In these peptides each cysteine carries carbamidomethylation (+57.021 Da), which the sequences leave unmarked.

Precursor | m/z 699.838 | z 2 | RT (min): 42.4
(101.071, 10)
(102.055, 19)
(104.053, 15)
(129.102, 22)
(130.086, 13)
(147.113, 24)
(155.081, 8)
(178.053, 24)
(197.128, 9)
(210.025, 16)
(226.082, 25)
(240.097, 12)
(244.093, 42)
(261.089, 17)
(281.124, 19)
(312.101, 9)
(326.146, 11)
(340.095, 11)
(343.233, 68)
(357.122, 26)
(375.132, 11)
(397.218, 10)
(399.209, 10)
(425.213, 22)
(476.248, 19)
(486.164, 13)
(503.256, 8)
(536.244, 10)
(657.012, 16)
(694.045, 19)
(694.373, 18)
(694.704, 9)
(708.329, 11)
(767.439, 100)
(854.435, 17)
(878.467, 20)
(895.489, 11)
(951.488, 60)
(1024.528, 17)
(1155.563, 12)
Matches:
  ENMEQPNNVPVK - high, 99%
Calculated mass: 1397.6609 Da | Matched intensity: 59% | Bond coverage: 6 of 11 | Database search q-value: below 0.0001 | Order not fixed by the main ion series: E1-N2, P6-V9, P10-V11
What each peak is:
(101.071, 10) imm Q
(102.055, 19) a1
(104.053, 15) imm M
(129.102, 22) y1-H2O
(130.086, 13) y1-NH3
(147.113, 24) y1
(155.081, 8) none
(178.053, 24) none
(197.128, 9) int(VP)
(210.025, 16) none
(226.082, 25) b2-H2O
(240.097, 12) none
(244.093, 42) b2
(261.089, 17) int(ME)
(281.124, 19) none
(312.101, 9) none
(326.146, 11) int(PNN)
(340.095, 11) none
(343.233, 68) y3
(357.122, 26) b3-H2O
(375.132, 11) b3
(397.218, 10) none
(399.209, 10) none
(425.213, 22) int(PNNV)
(476.248, 19) none
(486.164, 13) b4-H2O
(503.256, 8) none
(536.244, 10) none
(657.012, 16) none
(694.045, 19) none
(694.373, 18) none
(694.704, 9) none
(708.329, 11) none
(767.439, 100) y7
(854.435, 17) none
(878.467, 20) y8-NH3
(895.489, 11) y8
(951.488, 60) none
(1024.528, 17) none
(1155.563, 12) none

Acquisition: Sample: Homo sapiens. Experimental condition: material: brain; extract: sarkosyl-insoluble fraction; clinical group: Parkinson's disease; method: label-free LC-MS/MS, Q Exactive Plus. Protein digestion was performed with trypsin. The fragmentation method was HCD.